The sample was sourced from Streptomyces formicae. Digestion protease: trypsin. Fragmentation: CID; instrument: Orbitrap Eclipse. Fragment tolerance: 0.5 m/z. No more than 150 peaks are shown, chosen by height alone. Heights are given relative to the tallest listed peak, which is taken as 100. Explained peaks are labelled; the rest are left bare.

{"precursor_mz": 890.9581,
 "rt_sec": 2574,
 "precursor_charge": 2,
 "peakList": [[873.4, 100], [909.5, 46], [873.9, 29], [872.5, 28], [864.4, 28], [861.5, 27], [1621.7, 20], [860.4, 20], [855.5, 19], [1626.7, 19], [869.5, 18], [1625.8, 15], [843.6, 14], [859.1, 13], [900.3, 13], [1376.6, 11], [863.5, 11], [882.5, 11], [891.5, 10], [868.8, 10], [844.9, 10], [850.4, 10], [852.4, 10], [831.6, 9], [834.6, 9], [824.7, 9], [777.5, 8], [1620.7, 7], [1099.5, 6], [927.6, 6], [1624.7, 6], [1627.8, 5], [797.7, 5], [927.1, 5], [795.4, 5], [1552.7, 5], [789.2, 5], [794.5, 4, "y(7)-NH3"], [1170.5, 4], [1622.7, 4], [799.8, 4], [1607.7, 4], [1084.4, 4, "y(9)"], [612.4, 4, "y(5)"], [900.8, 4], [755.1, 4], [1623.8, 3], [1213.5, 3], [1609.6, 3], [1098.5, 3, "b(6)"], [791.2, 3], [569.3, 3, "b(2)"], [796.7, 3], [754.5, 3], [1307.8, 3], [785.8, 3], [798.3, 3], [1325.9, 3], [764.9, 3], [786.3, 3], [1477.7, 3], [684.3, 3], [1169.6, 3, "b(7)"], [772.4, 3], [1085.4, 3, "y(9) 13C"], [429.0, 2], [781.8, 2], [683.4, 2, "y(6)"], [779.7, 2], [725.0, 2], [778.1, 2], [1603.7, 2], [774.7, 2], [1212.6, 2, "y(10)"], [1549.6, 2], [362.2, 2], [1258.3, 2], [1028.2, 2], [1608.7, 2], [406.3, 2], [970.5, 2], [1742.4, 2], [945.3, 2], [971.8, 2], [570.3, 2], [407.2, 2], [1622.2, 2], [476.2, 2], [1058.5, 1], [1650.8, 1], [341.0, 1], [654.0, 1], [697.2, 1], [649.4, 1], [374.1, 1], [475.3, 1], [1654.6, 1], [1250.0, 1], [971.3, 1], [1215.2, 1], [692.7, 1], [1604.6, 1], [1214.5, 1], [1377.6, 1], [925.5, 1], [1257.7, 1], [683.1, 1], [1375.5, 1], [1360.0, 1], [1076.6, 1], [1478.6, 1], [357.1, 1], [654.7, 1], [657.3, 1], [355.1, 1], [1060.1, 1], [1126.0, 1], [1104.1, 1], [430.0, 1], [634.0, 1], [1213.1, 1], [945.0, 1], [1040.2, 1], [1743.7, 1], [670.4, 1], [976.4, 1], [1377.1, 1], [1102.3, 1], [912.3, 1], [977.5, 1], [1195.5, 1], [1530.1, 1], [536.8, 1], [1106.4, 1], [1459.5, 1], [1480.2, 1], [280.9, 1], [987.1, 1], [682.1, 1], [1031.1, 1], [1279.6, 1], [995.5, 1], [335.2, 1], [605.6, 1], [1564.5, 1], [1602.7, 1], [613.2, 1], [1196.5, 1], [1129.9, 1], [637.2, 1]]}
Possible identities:
  [TMTpro]-TYQC[Carbamidomethyl]LQAHTAQR 90%
Modified residues: a TMTpro tag on the N-terminus and carbamidomethylation on C4
Matched intensity: 4%
Bonds covered: 4 of 11
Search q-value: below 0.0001
Protein match: Catechol 1,2-dioxygenase 1 (KY5_0202c, A0A291Q0H8)
Organism: Streptomyces formicae
Precursor neutral mass: 1779.902 Da
Order not fixed by the main ion series: T1-Y2, C4-Q6, H8-R12